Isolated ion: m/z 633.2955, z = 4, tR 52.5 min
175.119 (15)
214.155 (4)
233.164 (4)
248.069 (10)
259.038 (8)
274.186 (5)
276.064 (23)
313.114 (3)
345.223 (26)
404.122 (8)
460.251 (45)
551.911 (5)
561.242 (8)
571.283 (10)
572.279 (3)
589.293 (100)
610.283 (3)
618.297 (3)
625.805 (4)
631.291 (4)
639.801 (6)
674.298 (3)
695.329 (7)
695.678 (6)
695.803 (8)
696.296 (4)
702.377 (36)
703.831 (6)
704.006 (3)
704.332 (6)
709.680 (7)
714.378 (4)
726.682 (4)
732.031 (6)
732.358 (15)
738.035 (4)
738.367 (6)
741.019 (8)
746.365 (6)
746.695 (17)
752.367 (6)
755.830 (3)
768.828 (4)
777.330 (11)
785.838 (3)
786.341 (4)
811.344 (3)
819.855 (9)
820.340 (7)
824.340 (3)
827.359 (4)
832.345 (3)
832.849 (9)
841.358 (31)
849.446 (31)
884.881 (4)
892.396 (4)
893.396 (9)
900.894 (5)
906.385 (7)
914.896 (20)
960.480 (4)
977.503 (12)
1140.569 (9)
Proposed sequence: DC(+57.02)QLNAHK(+43.01)DHQYQFLEDAVR (prob. 85%)
Monoisotopic mass: 2529.1455 Da | Precursor error: +2.9 ppm | Share of listed intensity explained: 68% | Observed mass: 2529.153 Da | Stretches of unproven order: D1-C2, L4-Q11
Peaks accounted for: y(5) at 589.293 | y(4) at 460.251 | y(6) at 702.377 | b(13)++ at 841.358 | y(7) at 849.446 | y(3) at 345.223 | b(2) at 276.064 | b(14)++ at 914.896 | y(1) at 175.119 | y(8) at 977.503 | b(12)++ at 777.330 | a(2) at 248.069 | y(5)-H2O at 571.283 | y(9) at 1140.569 | b(13)-NH3++ at 832.849 | b(3) at 404.122 | b(11)++ at 695.803 | b(13)+++ at 561.242 | b(14)-NH3++ at 906.385 | y(17)+++ at 709.680 | y(18)+++ at 752.367 | y(2) at 274.186 | y(8)-NH3 at 960.480 | y(10)-H2O++ at 625.805

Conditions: Origin (species): Homo sapiens. Recorded for this sample: strain: HEK293T; material: cells; genotype: FLAG-KAP1 overexpression. The peptides result from digestion with trypsin. The mass spectrometer used was Q Exactive, with HCD as the fragmentation method.